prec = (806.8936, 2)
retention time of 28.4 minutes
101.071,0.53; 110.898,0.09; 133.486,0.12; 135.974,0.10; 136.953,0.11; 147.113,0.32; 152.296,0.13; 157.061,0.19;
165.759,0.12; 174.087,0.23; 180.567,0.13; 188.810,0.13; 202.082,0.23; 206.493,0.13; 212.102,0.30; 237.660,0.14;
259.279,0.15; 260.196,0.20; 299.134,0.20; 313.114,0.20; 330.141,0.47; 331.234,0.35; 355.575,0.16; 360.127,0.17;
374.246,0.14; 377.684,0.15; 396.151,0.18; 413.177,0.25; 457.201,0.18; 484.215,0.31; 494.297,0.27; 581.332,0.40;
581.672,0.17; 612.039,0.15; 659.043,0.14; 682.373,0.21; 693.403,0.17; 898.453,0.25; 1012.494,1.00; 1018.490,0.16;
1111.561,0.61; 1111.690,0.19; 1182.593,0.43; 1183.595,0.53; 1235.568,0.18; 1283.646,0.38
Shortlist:
1) NSQTAVNDTTSYAIK, 0.99
Modifications: none
Chemical formula: C67H109N19O27
Calculated mass: 1611.7740 Da
Matched intensity: 63%
Bonds covered: 12 of 14
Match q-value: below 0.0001
Order not shown by the fragments: N1-S2, D8-T9
Peaks accounted for:
101.071,0.53 [imm. Q]; 110.898,0.09 [?]; 133.486,0.12 [?]; 135.974,0.10 [?]; 136.953,0.11 [?]; 147.113,0.32 [y1+]; 152.296,0.13 [?]; 157.061,0.19 [?];
165.759,0.12 [?]; 174.087,0.23 [a2+]; 180.567,0.13 [?]; 188.810,0.13 [?]; 202.082,0.23 [b2+]; 206.493,0.13 [?]; 212.102,0.30 [?]; 237.660,0.14 [?];
259.279,0.15 [?]; 260.196,0.20 [y2+]; 299.134,0.20 [?]; 313.114,0.20 [b3-NH3+]; 330.141,0.47 [b3+]; 331.234,0.35 [y3+]; 355.575,0.16 [?]; 360.127,0.17 [?];
374.246,0.14 [?]; 377.684,0.15 [?]; 396.151,0.18 [?]; 413.177,0.25 [b4-H2O+]; 457.201,0.18 [?]; 484.215,0.31 [b5-H2O+]; 494.297,0.27 [y4+]; 581.332,0.40 [y5+];
581.672,0.17 [?]; 612.039,0.15 [?]; 659.043,0.14 [?]; 682.373,0.21 [y6+]; 693.403,0.17 [?]; 898.453,0.25 [y8+]; 1012.494,1.00 [y9+]; 1018.490,0.16 [?];
1111.561,0.61 [y10+]; 1111.690,0.19 [?]; 1182.593,0.43 [y11+]; 1183.595,0.53 [y11+ M+1]; 1235.568,0.18 [?]; 1283.646,0.38 [y12+]

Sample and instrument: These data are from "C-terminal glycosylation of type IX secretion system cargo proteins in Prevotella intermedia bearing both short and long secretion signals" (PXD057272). Source species: Prevotella intermedia ATCC 25611 = DSM 20706. Sample conditions: strain: ATCC 25611; medium: brain-heart infusion and tryptic soy broth with hemin, vitamin K and cysteine; time: 24 h growth. Protein cleavage by trypsin. Data were collected on Orbitrap Fusion Lumos.